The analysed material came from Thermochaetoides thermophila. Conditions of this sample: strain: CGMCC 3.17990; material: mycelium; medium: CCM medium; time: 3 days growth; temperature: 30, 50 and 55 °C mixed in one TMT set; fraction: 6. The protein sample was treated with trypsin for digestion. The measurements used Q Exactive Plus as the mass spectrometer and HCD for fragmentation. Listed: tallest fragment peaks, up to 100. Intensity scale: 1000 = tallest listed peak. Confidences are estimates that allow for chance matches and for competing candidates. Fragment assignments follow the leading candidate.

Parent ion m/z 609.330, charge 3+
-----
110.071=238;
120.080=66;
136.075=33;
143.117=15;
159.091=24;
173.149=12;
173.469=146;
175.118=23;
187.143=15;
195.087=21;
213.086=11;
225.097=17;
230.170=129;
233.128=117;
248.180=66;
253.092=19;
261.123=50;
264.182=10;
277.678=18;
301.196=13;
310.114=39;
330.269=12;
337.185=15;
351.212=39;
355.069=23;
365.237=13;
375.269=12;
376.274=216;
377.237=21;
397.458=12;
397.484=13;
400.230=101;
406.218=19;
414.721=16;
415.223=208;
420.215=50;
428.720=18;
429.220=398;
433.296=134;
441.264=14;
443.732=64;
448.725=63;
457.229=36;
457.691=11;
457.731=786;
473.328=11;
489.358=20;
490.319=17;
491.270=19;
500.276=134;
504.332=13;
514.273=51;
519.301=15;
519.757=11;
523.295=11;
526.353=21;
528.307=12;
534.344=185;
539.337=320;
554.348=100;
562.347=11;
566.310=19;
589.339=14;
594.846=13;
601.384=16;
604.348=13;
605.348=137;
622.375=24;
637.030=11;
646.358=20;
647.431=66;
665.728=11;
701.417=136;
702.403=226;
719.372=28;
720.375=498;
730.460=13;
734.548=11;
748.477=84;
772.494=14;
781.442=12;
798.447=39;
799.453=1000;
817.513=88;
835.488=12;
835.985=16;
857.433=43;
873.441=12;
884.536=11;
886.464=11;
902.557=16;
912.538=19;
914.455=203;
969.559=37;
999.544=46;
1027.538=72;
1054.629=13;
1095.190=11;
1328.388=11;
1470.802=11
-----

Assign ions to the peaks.
immonium H (110.071), immonium F (120.080), immonium Y (136.075), int. HG (195.087), int. DH-CO (225.097), whole tag (230.170), int. PY-CO (233.128), int. DH (253.092), int. PY (261.123), int. DHG (310.114), y_1 (376.274), b_1 (377.237), y_4 2+ (400.230), b_5-H2O 2+ (420.215), b_5 2+ (429.220), b_6-H2O 2+ (448.725), b_6 2+ (457.731), b_2 (490.319), b_7 2+ (514.273), y_2 (539.337), b_3 (605.348), y_3 (702.403), b_4 (720.375), y_4-H2O (781.442), y_4 (799.453), b_5 (857.433), a_6 (886.464), y_5 (912.538), b_6 (914.455), y_6 (969.559), a_7 (999.544), b_7 (1027.538)

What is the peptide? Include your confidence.
1. [TMT6plex]-FLDDHGIPYYK[TMT6plex] | 90%